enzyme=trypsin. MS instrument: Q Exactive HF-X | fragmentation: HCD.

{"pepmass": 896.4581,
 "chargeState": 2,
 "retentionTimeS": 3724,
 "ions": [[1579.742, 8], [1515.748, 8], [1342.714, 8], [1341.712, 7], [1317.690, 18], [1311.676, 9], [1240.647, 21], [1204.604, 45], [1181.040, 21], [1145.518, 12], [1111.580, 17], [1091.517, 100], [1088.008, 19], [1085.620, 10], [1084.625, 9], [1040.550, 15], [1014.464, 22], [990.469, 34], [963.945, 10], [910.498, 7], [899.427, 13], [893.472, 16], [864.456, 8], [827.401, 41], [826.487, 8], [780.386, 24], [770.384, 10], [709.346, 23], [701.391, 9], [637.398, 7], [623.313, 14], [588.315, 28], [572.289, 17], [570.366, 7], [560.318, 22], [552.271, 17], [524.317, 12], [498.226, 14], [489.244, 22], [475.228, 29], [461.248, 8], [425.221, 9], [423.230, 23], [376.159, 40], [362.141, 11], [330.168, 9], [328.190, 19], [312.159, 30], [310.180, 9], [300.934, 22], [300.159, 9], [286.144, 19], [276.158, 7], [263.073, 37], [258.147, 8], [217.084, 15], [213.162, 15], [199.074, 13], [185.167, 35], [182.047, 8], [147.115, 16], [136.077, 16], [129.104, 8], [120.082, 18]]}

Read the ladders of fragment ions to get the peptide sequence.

In neutral form, the 2+ precursor at m/z 896.4581 has a mass of 1790.902 Da.

Start at 19.018 (water plus a proton) and follow the y series from the C-terminus:
y1 147.115: +128.097 = K
y2 276.158: +129.043 = E
y3 423.230: +147.072 = F
y4 552.271: +129.041 = E
y5 623.313: +71.042 = A
y6 770.384: +147.071 = F
y7 827.401: +57.017 = G
y8 990.469: +163.068 = Y
y9 1091.517: +101.048 = T
y10 1204.604: +113.087 = L/I
y11 1317.690: +113.086 = L/I
y13 1579.742: +262.052 = a gap (could be D + M(+15.99), in either order)
From: last y ion; to: whole peptide (MH+); difference: 212.17 = a gap (could be L/I + V, in either order)

b ladder, starting at 1.007 for a proton, read from the N-terminus:
b2 213.162: +212.155 = a gap (could be L/I + V, in either order)
b3 328.190: +115.028 = D
b4 475.228: +147.038 = M(+15.99)
b5 588.315: +113.087 = L/I
b6 701.391: +113.076 = L/I
b? 1240.647: +539.256 = residues not identified by this step

So far the sequence reads [gap 212.155]DM(ox)LLTYGFAEFEK, with masses in place of the unread parts. Read L as L or I.

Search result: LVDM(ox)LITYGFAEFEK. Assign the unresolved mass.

- LV: calculated 212.152, observed 212.155
Total: 1790.880 Da calculated, 1790.902 Da from the precursor.

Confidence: secure
Ion assignments:
ion	m/z
y1 +K	147.115
y2 +E	276.158
y3 +F	423.230
y4 +E	552.271
y5 +A	623.313
y6 +F	770.384
y7 +G	827.401
y8 +Y	990.469
y9 +T	1091.517
y10 +I	1204.604
y11 +L	1317.690
y13 +DM(ox)	1579.742
b2 +LV	213.162
b3 +D	328.190
b4 +M(ox)	475.228
b5 +L	588.315
b6 +I	701.391
b11	1240.647
y1-H2O	129.104
y2-H2O	258.147
y13-CH4SO	1515.748
b3-H2O	310.180
b5-CH4SO	524.317
b6-CH4SO	637.398
a2	185.167
a5	560.318
prec-CH4SO^2	864.456
internal-DM(ox)	263.073
internal-VDM(ox)	362.141
internal-DM(ox)L	376.159
internal-DM(ox)LI	489.244
immonium F	120.082
immonium Y	136.077
Another precursor seems to contribute: ESIADFTEDQDQAEAFIAHFSYR (3+, m/z 897.42): b2 217.084, b3 330.168, y3 425.221, y4 572.289, y5 709.346, y6 780.386, y7 893.472, y8 1040.550, y9 1111.580